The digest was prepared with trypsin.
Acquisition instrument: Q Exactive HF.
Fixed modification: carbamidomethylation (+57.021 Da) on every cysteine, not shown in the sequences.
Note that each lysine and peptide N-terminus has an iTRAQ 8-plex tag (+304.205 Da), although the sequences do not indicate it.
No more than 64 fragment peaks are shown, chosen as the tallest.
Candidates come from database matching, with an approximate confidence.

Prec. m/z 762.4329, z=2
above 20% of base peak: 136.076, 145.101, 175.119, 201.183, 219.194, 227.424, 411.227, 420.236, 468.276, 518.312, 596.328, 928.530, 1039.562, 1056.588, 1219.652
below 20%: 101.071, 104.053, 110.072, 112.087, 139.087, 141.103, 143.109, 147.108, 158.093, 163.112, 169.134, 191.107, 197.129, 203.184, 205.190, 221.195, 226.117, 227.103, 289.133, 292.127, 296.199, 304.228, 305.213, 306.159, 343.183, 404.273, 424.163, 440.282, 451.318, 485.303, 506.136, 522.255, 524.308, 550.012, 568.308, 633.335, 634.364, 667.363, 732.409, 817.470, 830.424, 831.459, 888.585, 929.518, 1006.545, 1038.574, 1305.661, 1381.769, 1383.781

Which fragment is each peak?
y1 +R	175.119
y2 +M	306.159
y4 +LV	518.312
y5 +D	633.335
y6 +V	732.409
y8 +PV	928.530
y9 +Q	1056.588
b1 +Y	468.276
b6	1006.545
y1-NH3	158.093
y2-NH3	289.133
y9-H2O	1038.574
y9-NH3	1039.562
a1	440.282
int. PV-CO	169.134
int. PV	197.129
int. QP	226.117
int. PVV	296.199
int. PVVD	411.227
int. PVVDL	524.308
immonium Q	101.071
immonium M	104.053
immonium R-NH3	112.087
immonium Y	136.076
intact tag	305.213

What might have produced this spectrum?
YQPVVDLVMR (0.99)

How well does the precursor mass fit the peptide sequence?
With a calculated m/z of 762.4315, the error comes to +1.8 ppm.